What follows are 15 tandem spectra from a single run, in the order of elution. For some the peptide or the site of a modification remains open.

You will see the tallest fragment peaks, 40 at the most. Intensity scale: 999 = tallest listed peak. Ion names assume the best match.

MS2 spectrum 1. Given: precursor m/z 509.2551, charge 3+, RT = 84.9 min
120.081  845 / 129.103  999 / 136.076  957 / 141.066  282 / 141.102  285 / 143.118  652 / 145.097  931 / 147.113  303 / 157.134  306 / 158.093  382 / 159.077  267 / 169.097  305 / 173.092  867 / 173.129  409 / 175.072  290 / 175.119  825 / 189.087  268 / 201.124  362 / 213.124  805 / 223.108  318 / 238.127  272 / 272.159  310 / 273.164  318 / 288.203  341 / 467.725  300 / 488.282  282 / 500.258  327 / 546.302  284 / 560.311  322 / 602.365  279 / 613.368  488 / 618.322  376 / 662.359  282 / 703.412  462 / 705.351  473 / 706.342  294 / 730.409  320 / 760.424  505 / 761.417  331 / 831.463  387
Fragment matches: 136.076 [imm(Y)], 158.093 [y(1)-NH3], 173.129 [a(2)], 175.119 [y(1)], 201.124 [b(2)], 546.302 [y(4)], 760.424 [y(6)], 831.463 [y(7)]
ID: LSYDTDATIEK(+57.02)GR, 30%; else LSYDTDATIE(+57.02)KGR, 5%
Same sequence; the site is what is uncertain.
Measured neutral mass: 1524.743 Da

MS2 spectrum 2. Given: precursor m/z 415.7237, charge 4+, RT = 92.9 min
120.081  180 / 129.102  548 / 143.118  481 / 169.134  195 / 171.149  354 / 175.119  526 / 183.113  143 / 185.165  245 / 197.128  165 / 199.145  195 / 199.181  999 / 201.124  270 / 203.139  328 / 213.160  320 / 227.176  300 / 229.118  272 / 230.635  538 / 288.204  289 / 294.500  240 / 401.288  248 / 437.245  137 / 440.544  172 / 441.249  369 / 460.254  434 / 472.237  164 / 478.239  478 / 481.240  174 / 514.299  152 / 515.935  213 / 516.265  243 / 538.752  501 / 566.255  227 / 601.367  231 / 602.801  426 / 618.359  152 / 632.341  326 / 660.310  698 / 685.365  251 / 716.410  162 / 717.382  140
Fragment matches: 175.119 [y(1)], 199.181 [a(2)], 201.124 [int. LD-CO], 227.176 [b(2)], 229.118 [int. LD], 230.635 [y(3)^2], 440.544 [y(11)^3], 472.237 [y(8)-H2O^2], 478.239 [y(12)^3], 481.240 [y(8)^2], 515.935 [y(13)^3], 516.265 [y(13)^3 iso1], 538.752 [y(9)^2], 602.801 [y(10)^2], 660.310 [y(11)^2]
ID: LLLDKDEVSADERR selected as M+1, 99%
Mods: none | Share of listed intensity explained: 48% | Cleavages seen: 8 of 13 | Measured neutral mass: 1658.866 Da (M+1 peak)

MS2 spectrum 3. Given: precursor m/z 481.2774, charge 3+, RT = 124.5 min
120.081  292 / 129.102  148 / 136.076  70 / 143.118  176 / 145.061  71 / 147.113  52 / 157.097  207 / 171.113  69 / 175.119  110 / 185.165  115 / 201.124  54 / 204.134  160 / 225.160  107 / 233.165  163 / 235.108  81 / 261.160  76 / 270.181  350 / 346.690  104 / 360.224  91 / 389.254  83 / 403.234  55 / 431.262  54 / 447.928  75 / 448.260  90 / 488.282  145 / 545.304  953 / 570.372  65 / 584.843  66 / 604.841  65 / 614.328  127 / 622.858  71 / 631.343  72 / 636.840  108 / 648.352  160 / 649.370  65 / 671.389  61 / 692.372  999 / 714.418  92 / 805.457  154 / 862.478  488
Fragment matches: 145.061 [b(2)], 175.119 [y(1)], 570.372 [y(5)]
ID: SGGNTLELVGKPIR selected as M+1, 35%
Measured neutral mass: 1440.810 Da (M+1 peak)

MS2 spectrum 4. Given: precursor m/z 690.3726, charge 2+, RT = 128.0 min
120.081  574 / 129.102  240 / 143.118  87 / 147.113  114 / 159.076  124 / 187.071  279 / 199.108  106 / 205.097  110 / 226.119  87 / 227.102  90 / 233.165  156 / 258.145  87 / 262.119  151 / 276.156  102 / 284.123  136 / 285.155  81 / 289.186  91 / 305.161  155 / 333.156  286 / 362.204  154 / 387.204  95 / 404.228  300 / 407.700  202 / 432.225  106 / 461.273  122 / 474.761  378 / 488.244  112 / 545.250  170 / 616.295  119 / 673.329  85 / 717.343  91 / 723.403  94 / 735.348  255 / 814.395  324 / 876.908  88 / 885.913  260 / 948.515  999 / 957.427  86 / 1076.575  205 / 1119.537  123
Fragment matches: 120.081 [imm(F)], 129.102 [a(2)], 147.113 [y(1)], 205.097 [int. GF], 226.119 [int. PQ], 258.145 [y(2)-NH3], 262.119 [int. GFG], 333.156 [int. GFGA], 362.204 [y(3)], 404.228 [a(5)], 432.225 [b(5)], 461.273 [y(4)], 474.761 [y(8)^2], 723.403 [y(6)], 948.515 [y(8)], 1076.575 [y(10)]
ID: VGFGAPQYVVSQK, 99%
Mods: none | Share of listed intensity explained: 54% | Cleavages seen: 6 of 12 | Measured neutral mass: 1378.731 Da | Peptide ends: one end was not made by the enzyme

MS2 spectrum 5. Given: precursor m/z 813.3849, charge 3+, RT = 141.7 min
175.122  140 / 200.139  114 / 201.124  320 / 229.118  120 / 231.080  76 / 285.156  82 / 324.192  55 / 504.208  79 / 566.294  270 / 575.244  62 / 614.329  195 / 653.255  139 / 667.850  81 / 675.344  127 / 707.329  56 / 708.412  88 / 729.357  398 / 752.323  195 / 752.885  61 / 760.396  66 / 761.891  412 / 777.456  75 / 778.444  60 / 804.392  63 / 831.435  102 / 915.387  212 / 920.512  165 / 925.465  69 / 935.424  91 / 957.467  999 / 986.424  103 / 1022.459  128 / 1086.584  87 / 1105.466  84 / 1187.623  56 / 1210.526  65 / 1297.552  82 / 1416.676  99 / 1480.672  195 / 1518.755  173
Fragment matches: 175.122 [y(1)], 566.294 [y(4)]
ID: TFTPLSGGADTPSHGTGTWN(+0.98)YLR selected as M+1, 45%; else LFDLSASDWIRAYTSHAPM(+15.99)PGS, 10%
Measured neutral mass: 2437.133 Da (M+1 peak)

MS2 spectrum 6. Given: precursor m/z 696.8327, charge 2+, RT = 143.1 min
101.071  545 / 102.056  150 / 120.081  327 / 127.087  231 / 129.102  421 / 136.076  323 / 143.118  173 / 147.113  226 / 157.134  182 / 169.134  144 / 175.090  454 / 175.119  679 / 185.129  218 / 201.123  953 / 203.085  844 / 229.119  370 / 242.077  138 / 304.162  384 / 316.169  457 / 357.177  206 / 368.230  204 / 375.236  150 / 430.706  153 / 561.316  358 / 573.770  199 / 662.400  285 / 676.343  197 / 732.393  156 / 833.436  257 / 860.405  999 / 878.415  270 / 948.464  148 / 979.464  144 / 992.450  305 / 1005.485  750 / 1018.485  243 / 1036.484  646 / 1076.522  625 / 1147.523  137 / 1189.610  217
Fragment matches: 101.071 [imm(Q)], 175.119 [y(1)], 201.123 [a(2)], 229.119 [b(2)], 357.177 [b(3)], 375.236 [y(3)], 430.706 [y(6)-H2O^2], 561.316 [y(4)], 573.770 [y(9)-H2O^2], 676.343 [y(5)], 860.405 [y(6)-H2O], 878.415 [y(6)], 979.464 [y(7)], 1036.484 [y(8)], 1147.523 [y(9)-NH3]
ID: DLQGTW(+15.99)DWTVR, 90%
Mods: oxidation on W6 | Share of listed intensity explained: 43% | Cleavages seen: 8 of 10 | Measured neutral mass: 1391.651 Da

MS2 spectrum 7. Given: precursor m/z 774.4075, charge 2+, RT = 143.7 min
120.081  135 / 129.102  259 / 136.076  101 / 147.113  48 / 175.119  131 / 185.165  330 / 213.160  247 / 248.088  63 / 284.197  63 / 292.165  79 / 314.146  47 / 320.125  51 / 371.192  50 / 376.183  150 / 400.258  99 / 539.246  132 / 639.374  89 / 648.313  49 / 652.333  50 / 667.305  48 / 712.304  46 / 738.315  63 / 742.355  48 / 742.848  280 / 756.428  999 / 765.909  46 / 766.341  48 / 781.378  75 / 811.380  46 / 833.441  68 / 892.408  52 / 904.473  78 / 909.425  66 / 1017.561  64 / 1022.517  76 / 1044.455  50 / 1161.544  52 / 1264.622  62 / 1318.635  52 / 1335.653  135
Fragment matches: 129.102 [y(1)-H2O], 147.113 [y(1)], 765.909 [precursor-NH3^2], 833.441 [y(9)], 904.473 [y(10)], 1017.561 [y(11)]
ID: AAAAM(+15.99)VLAGLAAN(+0.98)GTTK, 60%
Measured neutral mass: 1546.800 Da

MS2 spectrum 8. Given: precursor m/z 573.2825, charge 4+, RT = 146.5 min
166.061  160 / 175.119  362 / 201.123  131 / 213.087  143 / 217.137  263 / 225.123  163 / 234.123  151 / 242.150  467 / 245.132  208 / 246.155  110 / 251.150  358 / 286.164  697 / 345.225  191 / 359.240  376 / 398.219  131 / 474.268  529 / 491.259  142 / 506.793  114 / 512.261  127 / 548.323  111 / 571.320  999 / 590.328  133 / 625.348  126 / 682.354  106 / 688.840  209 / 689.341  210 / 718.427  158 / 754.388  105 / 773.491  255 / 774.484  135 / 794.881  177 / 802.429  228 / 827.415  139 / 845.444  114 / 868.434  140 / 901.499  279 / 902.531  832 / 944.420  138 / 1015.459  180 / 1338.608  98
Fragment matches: 175.119 [y(1)], 213.087 [int. PD], 246.155 [y(2)], 251.150 [b(2)], 286.164 [y(5)^2], 359.240 [y(3)], 398.219 [b(3)], 474.268 [y(4)], 491.259 [b(8)^2], 512.261 [b(4)], 571.320 [y(5)], 625.348 [b(5)], 682.354 [y(6)-H2O], 688.840 [b(13)^2], 689.341 [b(13)^2 iso1], 754.388 [b(6)], 794.881 [b(15)^2], 868.434 [b(7)]
ID: IHFNLENIGHSGGPDEPDLAR selected as M+2, 99%
Mods: none | Share of listed intensity explained: 52% | Cleavages seen: 14 of 20 | Measured neutral mass: 2289.101 Da (M+2 peak)

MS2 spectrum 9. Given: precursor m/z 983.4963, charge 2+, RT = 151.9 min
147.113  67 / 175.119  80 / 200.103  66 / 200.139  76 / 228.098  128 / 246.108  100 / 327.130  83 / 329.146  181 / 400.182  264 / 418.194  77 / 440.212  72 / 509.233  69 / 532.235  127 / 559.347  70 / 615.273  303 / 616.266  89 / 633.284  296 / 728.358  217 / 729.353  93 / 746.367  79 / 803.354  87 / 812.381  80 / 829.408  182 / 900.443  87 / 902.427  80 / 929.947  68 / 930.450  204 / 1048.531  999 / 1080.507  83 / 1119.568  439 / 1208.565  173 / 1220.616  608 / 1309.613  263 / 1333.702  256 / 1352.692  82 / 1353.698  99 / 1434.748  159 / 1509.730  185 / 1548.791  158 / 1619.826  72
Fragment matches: 147.113 [y(1)], 228.098 [b(2)-H2O], 246.108 [b(2)], 329.146 [b(3)-H2O], 400.182 [b(4)-H2O], 418.194 [b(4)], 532.235 [b(5)], 559.347 [y(5)], 615.273 [b(6)-H2O], 633.284 [b(6)], 728.358 [b(7)-H2O], 746.367 [b(7)], 829.408 [b(8)-H2O], 900.443 [b(9)-H2O], 1048.531 [y(9)], 1119.568 [y(10)], 1220.616 [y(11)], 1333.702 [y(12)], 1434.748 [y(13)], 1548.791 [y(14)], 1619.826 [y(15)]
ID: (+57.02)-STTANTLTAPYNDLEAVK, 60%
Measured neutral mass: 1964.978 Da

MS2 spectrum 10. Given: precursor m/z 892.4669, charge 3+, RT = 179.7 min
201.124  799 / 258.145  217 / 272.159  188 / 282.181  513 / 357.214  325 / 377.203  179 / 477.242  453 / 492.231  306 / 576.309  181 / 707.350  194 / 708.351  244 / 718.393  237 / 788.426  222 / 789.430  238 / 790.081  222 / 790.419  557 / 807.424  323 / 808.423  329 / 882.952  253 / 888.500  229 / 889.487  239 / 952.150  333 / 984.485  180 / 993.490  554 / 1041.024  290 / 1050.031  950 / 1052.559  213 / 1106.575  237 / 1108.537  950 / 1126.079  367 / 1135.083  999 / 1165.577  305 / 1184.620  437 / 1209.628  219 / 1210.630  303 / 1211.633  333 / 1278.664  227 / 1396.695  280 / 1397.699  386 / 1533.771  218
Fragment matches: none made
ID: unidentified
Measured neutral mass: 2674.379 Da

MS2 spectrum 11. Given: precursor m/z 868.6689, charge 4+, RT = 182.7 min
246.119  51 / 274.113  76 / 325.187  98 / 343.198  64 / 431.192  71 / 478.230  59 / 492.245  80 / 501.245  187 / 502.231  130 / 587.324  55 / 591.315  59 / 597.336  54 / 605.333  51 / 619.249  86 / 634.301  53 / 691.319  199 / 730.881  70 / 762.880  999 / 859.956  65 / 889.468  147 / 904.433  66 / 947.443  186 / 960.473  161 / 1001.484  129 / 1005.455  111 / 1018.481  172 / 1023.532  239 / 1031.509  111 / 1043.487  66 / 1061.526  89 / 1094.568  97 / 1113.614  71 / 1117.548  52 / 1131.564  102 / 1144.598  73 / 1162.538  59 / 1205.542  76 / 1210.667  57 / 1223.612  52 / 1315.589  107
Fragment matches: 325.187 [b(4)-H2O], 343.198 [b(4)], 492.245 [y(11)-H2O^2], 501.245 [y(11)^2], 634.301 [y(6)], 691.319 [y(7)], 904.433 [y(10)], 1001.484 [y(11)], 1005.455 [y(30)^3], 1205.542 [y(24)^2], 1315.589 [y(26)^2]
ID: GATILGEVVGYGMTC(+57.02)DAHHITSPTPGGVGGAEAMR selected as M+2, 60%
Measured neutral mass: 3470.646 Da (M+2 peak)

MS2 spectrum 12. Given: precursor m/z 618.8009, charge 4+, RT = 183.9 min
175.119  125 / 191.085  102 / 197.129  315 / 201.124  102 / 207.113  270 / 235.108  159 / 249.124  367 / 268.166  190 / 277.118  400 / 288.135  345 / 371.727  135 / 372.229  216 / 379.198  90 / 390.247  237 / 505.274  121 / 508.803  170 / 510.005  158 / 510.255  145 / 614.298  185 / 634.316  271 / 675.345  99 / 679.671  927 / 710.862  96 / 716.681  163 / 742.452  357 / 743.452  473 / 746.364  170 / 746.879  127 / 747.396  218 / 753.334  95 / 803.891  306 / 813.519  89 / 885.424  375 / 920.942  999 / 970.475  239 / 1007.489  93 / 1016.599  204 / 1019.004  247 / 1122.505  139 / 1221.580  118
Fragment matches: 197.129 [int. PV], 207.113 [int. SF-CO], 235.108 [int. SF], 249.124 [int. FE-CO], 268.166 [int. PVA], 277.118 [int. FE], 288.135 [b(3)-H2O], 390.247 [y(3)], 505.274 [y(4)], 614.298 [y(16)^3], 634.316 [y(5)], 675.345 [b(13)^2], 679.671 [y(18)^3], 710.862 [y(12)^2], 747.396 [y(6)], 803.891 [y(14)^2], 885.424 [y(15)^2], 920.942 [y(16)^2], 970.475 [y(17)^2], 1007.489 [y(8)], 1019.004 [y(18)^2], 1122.505 [b(11)], 1221.580 [y(10)]
ID: ASFEPVAYDAAKVDEMLEDSRK selected as M+1, 99%
Mods: none | Share of listed intensity explained: 70% | Cleavages seen: 14 of 21 | Measured neutral mass: 2471.174 Da (M+1 peak)

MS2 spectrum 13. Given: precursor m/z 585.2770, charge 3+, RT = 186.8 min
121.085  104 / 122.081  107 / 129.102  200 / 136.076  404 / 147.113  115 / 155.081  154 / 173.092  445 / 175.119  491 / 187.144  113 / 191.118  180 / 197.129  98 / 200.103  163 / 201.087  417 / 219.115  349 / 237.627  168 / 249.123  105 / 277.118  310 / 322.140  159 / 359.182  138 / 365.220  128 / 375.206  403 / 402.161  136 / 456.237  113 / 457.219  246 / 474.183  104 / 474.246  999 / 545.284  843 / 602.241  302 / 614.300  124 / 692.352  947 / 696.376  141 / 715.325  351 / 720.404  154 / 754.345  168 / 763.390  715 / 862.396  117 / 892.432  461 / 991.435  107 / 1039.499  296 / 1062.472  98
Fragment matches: 173.092 [a(2)], 175.119 [y(1)], 191.118 [int. AF-CO], 200.103 [int. AQ], 201.087 [b(2)], 219.115 [int. AF], 237.627 [y(3)^2], 249.123 [int. FE-CO], 277.118 [int. FE], 359.182 [y(2)-H2O], 402.161 [int. SDAQ], 456.237 [y(3)-H2O], 457.219 [y(3)-NH3], 474.183 [b(5)], 474.246 [y(3)], 545.284 [y(4)], 602.241 [b(6)], 692.352 [y(5)], 715.325 [b(7)], 763.390 [y(6)], 862.396 [b(8)], 892.432 [y(7)], 991.435 [b(9)], 1039.499 [y(8)], 1062.472 [b(10)]
ID: AESDAQIFEAFAPW(+15.99)R, 70%; else AESDAQIFEAFAP(+15.99)WR, 5%
Same sequence; the site is what is uncertain.
Measured neutral mass: 1752.809 Da

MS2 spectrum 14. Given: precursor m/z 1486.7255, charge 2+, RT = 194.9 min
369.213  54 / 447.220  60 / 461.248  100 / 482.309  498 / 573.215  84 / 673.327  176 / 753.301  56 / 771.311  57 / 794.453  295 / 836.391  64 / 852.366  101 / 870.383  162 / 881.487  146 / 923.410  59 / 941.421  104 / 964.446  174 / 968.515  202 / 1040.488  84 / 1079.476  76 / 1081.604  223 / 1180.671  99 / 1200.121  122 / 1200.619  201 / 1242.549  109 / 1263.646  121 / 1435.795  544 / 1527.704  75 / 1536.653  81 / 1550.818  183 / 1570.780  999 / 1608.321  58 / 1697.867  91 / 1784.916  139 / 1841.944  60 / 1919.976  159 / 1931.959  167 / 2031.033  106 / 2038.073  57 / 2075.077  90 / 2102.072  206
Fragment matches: 369.213 [int. PTVA], 482.309 [y(4)], 573.215 [b(6)], 753.301 [b(8)-H2O], 771.311 [b(8)], 794.453 [y(7)], 852.366 [b(9)-H2O], 870.383 [b(9)], 881.487 [y(8)], 923.410 [b(10)-H2O], 941.421 [b(10)], 968.515 [y(9)], 1040.488 [b(11)], 1081.604 [y(10)], 1180.671 [y(11)], 1200.121 [y(23)^2], 1200.619 [y(23)^2 iso1], 1435.795 [y(14)], 1536.653 [b(15)], 1550.818 [y(15)], 1697.867 [y(16)], 1784.916 [y(17)], 1931.959 [y(18)], 2031.033 [y(19)], 2038.073 [y(20)-CH4SO], 2102.072 [y(20)]
ID: VDGDGEPTVAVM(+15.99)SFDPSAVLSSPTNPPLR selected as M+1, 99%
Mods: oxidation on M12 | Share of listed intensity explained: 64% | Cleavages seen: 15 of 28 | Measured neutral mass: 2971.436 Da (M+1 peak)

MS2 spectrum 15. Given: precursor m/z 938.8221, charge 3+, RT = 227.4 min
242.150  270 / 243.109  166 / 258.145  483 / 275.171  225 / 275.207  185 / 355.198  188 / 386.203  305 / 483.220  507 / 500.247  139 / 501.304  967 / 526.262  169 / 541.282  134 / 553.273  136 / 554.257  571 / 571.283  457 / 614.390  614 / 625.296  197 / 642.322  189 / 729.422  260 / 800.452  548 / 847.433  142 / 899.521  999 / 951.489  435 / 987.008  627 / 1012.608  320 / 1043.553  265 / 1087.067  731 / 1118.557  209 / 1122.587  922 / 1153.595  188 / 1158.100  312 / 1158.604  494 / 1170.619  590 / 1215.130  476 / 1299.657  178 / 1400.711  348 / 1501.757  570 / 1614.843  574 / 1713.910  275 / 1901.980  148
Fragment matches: 242.150 [y(4)-H2O^2], 243.109 [int. QN], 258.145 [b(3)], 275.207 [y(2)], 355.198 [int. PEK], 386.203 [b(4)], 483.220 [b(5)-NH3], 500.247 [b(5)], 501.304 [y(4)], 553.273 [b(6)-H2O], 554.257 [b(6)-NH3], 571.283 [b(6)], 614.390 [y(5)], 625.296 [b(7)-NH3], 642.322 [b(7)], 729.422 [y(6)], 800.452 [y(7)], 899.521 [y(8)], 951.489 [y(17)^2], 987.008 [y(18)^2], 1012.608 [y(9)], 1043.553 [y(19)^2], 1087.067 [y(20)^2], 1122.587 [y(21)^2], 1158.100 [y(22)^2], 1158.604 [y(22)^2 iso1], 1215.130 [y(23)^2], 1901.980 [y(17)]
ID: SGLQNAASIAGM(+15.99)VLTTE(-18.01)C(+57.02)IVADLPEKK, 30%; else SGLQNAASIAGM(+15.99)VLT(-18.01)TEC(+57.02)IVADLPEKK, 30%; else SGLQNAASIAGM(+15.99)VLTT(-18.01)EC(+57.02)IVADLPEKK, 30%
Same sequence; the site is what is uncertain.
Measured neutral mass: 2813.444 Da

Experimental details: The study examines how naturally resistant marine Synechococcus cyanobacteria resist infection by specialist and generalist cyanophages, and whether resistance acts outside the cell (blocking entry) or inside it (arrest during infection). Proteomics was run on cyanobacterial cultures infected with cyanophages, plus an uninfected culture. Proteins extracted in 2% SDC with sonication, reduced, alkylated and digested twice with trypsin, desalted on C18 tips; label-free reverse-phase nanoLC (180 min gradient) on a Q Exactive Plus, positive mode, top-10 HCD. Digestion protease: trypsin. MS/MS fragmentation: HCD.